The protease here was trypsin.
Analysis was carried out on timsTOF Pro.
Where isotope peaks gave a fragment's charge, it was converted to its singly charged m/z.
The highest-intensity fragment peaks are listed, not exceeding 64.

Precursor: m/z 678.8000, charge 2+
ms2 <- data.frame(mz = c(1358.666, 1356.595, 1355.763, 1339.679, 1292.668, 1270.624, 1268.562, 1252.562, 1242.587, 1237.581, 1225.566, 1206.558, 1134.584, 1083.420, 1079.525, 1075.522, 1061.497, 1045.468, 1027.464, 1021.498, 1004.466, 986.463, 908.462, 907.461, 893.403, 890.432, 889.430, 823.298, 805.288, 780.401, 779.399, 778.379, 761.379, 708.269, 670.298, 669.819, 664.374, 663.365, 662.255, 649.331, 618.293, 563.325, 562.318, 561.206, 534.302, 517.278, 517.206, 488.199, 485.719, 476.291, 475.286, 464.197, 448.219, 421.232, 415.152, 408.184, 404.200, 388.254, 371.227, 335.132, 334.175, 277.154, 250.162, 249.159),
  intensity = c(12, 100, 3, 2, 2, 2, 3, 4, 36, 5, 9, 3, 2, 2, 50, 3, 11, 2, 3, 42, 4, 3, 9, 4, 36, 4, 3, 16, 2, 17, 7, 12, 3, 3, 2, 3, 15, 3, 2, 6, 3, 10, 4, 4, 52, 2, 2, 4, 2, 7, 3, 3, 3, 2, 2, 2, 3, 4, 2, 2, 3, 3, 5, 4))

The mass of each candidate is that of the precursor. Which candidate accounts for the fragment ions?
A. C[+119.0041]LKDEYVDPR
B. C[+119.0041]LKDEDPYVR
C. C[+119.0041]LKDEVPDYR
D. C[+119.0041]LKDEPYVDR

Choice B (C[+119.0041]LKDEDPYVR). Per candidate, the matched b and y ions number 7 for A, 10 for B, 7 for C and 7 for D.

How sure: 0.90
Labelled peaks: 534.302 [y4] | 649.331 [y5] | 778.379 [y6] | 893.403 [y7] | 1021.498 [y8] | 1134.584 [y9] | 464.197 [b3] | 708.269 [b5] | 823.298 [b6] | 1083.420 [b8] | 517.278 [y4-17] | 1004.466 [y8-17] | 805.288 [b6-18] | 670.298 [p-17^2] | 1356.595 [p] | 488.199 [int. KDED]